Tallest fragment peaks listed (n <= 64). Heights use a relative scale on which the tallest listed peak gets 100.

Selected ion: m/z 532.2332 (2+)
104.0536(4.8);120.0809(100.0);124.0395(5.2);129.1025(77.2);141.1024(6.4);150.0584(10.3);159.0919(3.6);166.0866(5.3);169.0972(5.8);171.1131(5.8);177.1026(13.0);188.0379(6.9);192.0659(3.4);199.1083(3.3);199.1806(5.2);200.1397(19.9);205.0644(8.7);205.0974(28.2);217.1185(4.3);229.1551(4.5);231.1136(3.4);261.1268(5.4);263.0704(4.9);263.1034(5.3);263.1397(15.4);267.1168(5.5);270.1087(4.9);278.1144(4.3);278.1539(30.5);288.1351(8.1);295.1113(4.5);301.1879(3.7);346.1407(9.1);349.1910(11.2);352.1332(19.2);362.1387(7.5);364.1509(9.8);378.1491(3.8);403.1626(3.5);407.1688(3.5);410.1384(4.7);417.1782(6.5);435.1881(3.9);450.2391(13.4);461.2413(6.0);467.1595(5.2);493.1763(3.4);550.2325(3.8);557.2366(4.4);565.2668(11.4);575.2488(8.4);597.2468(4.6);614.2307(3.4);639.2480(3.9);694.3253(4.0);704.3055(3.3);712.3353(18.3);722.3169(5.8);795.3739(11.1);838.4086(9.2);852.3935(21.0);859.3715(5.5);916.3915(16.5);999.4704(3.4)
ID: FGM(+15.99)FDTAKM, very strong
PTMs: oxidation on M3 | Chemical formula: C47H70N10O14S2 | Theoretical neutral mass: 1062.4514 Da | Intensity explained: 64% | Backbone bonds with an ion: 8 of 8 | Neutral mass: 1062.452 Da | Cleavage: one end was not made by the enzyme | Residues the ladder does not order: none
Peaks accounted for:
150.0584  y1
278.1539  y2
349.1910  y3
450.2391  y4
565.2668  y5
712.3353  y6
859.3715  y7
916.3915  y8
205.0974  b2
352.1332  b3
614.2307  b5
261.1268  y2-NH3
694.3253  y6-H2O
795.3739  y7-CH4SO
852.3935  y8-CH4SO
288.1351  b3-CH4SO
550.2325  b5-CH4SO
722.3169  b7-CH4SO
177.1026  a2
200.1397  internal AK
205.0644  internal GM(+15.99)
263.1034  internal FD
267.1168  internal M(+15.99)F-CO
295.1113  internal M(+15.99)F
301.1879  internal TAK
346.1407  internal FDT-H2O
364.1509  internal FDT
410.1384  internal M(+15.99)FD
435.1881  internal FDTA
467.1595  internal GM(+15.99)FD
104.0536  immonium M
120.0809  immonium F

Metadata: Sample origin: Caenorhabditis elegans. Digestion: chymotrypsin.